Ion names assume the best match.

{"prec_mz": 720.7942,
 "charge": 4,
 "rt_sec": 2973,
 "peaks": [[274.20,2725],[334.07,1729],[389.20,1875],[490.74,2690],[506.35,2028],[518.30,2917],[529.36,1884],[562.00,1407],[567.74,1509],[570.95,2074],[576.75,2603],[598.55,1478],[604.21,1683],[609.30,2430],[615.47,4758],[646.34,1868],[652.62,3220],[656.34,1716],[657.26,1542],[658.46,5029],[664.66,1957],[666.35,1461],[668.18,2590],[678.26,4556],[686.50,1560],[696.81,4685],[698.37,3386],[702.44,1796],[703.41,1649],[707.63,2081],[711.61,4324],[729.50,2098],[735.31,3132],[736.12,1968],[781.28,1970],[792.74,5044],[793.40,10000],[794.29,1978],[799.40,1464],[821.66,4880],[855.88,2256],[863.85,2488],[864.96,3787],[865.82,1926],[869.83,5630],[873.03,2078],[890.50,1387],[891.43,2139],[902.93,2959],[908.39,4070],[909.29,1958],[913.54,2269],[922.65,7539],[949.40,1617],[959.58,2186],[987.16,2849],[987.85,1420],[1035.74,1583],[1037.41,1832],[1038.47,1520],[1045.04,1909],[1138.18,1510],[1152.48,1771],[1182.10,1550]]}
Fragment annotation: 274.20 is y2, 389.20 is y3, 506.35 is b4, 518.30 is y4, 576.75 is y9++, 615.47 is b16+++, 658.46 is b17+++, 666.35 is b5, 678.26 is y5, 696.81 is b18+++, 735.31 is b12++ or b19+++, 792.74 is b13++ or y20+++, 793.40 is y6, 794.29 is y6 M+1, 821.66 is b14++, 855.88 is b15-H2O++, 864.96 is b15++, 869.83 is b22+++, 891.43 is y15-H2O++ or y7-NH3, 908.39 is y7, 909.29 is y7 M+1, 913.54 is b16-H2O++, 922.65 is b16++, 987.16 is b17++, 1037.41 is y8, 1038.47 is y8 M+1, 1152.48 is y9, 1182.10 is b20++
Hits: {"RHLVC[Carbamidomethyl]N[Deamidated]GDKDC[Carbamidomethyl]LDGSDEDDC[Carbamidomethyl]EDVR": "85%", "another sequence or form": "15%"}
PTMs: carbamidomethylation on C5, deamidation on N6, carbamidomethylation on C11 and carbamidomethylation on C20 | Monoisotopic mass: 2879.1393 Da | Error: +2.9 ppm | Intensity explained: 57% | Cleavages seen: 11 of 23 | Order not fixed by the main ion series: R1-V4, N6-G14, V23-R24

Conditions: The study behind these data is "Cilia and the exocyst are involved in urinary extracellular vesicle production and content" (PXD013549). Biological source: Canis lupus familiaris. Conditions of this sample: strain: MDCK; material: extracellular vesicles from conditioned medium; medium: MEM with 5% exosome-depleted FBS; extract: ultracentrifugation pellet, tryptic digest. Proteins were subjected to digestion with trypsin. MS used: LTQ Orbitrap Elite. Fragment masses are of low resolution, good to about 0.5 m/z.